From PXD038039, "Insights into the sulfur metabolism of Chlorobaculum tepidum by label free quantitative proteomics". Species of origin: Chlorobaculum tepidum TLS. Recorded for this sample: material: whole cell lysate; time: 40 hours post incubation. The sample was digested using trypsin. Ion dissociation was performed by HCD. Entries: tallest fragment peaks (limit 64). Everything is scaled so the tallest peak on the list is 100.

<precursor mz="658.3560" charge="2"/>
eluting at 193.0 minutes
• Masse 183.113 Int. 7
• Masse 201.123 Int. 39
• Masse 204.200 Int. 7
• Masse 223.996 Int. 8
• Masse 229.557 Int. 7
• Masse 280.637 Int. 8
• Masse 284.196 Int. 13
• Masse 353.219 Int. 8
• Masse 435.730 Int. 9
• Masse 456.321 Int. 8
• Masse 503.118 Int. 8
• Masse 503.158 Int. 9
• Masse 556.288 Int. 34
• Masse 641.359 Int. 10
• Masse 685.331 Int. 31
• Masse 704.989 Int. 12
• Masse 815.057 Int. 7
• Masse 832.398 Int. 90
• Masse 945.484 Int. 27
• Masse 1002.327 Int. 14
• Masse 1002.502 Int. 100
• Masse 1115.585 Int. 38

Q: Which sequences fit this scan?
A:
  SLLGLFEAYFR	very high

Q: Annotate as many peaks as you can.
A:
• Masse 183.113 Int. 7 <b2-H2O>
• Masse 201.123 Int. 39 <b2>
• Masse 204.200 Int. 7 <?>
• Masse 223.996 Int. 8 <?>
• Masse 229.557 Int. 7 <?>
• Masse 280.637 Int. 8 <?>
• Masse 284.196 Int. 13 <LLG internal>
• Masse 353.219 Int. 8 <b4-H2O>
• Masse 435.730 Int. 9 <?>
• Masse 456.321 Int. 8 <?>
• Masse 503.118 Int. 8 <?>
• Masse 503.158 Int. 9 <?>
• Masse 556.288 Int. 34 <y4>
• Masse 641.359 Int. 10 <?>
• Masse 685.331 Int. 31 <y5>
• Masse 704.989 Int. 12 <?>
• Masse 815.057 Int. 7 <?>
• Masse 832.398 Int. 90 <y6>
• Masse 945.484 Int. 27 <y7>
• Masse 1002.327 Int. 14 <?>
• Masse 1002.502 Int. 100 <y8>
• Masse 1115.585 Int. 38 <y9>

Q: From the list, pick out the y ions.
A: y4, y5, y6, y7, y8 and y9.

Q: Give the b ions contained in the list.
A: b2.

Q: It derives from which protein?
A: Lycopene cyclase (CT0456, Q8KF75), residues 305 to 315.

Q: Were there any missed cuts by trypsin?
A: No, none.